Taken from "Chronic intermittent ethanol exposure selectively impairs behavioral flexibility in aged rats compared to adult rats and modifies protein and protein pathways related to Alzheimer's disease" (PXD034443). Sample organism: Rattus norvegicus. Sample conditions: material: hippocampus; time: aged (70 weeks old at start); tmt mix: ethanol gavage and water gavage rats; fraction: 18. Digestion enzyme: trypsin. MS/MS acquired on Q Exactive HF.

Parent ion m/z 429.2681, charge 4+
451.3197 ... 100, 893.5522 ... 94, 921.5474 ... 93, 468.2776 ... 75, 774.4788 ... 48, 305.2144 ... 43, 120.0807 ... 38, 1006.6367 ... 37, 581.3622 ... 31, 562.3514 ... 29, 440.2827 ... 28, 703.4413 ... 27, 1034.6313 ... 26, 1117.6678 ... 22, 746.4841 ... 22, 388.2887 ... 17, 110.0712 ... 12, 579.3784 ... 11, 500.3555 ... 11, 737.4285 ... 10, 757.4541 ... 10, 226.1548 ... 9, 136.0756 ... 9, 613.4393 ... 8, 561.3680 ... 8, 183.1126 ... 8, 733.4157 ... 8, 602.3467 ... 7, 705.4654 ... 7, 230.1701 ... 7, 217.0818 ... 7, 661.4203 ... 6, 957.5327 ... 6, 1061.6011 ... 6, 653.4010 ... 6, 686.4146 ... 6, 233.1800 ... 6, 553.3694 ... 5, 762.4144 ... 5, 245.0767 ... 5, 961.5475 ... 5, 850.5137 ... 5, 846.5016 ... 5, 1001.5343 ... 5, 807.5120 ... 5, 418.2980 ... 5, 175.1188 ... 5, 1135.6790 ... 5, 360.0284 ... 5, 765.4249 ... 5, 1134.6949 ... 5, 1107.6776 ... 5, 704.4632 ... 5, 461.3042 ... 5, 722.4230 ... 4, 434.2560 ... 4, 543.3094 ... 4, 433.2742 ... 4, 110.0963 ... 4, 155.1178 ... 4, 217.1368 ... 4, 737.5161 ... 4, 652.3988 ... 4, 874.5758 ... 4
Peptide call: [+304.2071]-RLEAFLTQK[+304.2071]
Match confidence: 0.99
Chemical formula: C66[13C]14H134N16[15N]4O20; Calculated mass: 1713.0434 Da; Mass error: -0.1 ppm; Matched intensity: 61%; Cleavages seen: 6 of 8; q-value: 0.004; Residues whose order the peaks leave open: R1-E3
Ions assigned: 120.08 is imm. F | 305.21 is cleaved tag | 451.32 is y1 | 561.37 is y2-H2O | 562.35 is y2-NH3 | 579.38 is y2 | 686.41 is b3-NH3 | 703.44 is b3 | 746.48 is a4 | 757.45 is b4-NH3 | 774.48 is b4 | 893.55 is a5 | 921.55 is b5 | 1006.64 is a6 | 1034.63 is b6 | 1107.68 is a7 | 1117.67 is b7-H2O | 1135.68 is b7